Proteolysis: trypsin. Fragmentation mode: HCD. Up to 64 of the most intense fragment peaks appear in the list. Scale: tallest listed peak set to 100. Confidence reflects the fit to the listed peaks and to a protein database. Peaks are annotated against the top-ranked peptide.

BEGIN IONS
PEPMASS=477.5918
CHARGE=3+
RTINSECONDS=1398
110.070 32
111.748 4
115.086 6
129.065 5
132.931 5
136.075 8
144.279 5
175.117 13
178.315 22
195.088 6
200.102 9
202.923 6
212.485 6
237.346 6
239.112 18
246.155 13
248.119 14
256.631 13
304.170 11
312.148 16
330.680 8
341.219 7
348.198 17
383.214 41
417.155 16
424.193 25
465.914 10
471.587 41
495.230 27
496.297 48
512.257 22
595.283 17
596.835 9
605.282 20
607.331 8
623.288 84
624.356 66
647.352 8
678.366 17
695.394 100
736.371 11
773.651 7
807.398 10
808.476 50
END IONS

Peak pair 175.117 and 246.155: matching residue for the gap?
The spacing of 71.038 matches alanine (A), whose residue mass is 71.037.

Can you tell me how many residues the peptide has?
A total of 13 residues.

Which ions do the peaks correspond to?
y6 at 695.394, b6 at 623.288, y5 at 624.356, y7 at 808.476, y4 at 496.297, parent-H2O+++ at 471.587, y3 at 383.214, imm H at 110.070, b5 at 495.230, b4 at 424.193, b6-H2O at 605.282, b2 at 239.112, y6++ at 348.198, y6-NH3 at 678.366, b6++ at 312.148, b5++ at 248.119, y2 at 246.155, y1 at 175.117, b7 at 736.371, y5-NH3++ at 304.170, int(AQ) at 200.102, y11++ at 596.835, y5-NH3 at 607.331, y12++ at 647.352

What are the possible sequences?
HTANAQIAQLHAR
P(correct): 99%
Other contenders: none close

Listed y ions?
y1, y2, y3, y4, y5, y6, y7, y11 and y12.

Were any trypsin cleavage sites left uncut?
It has none.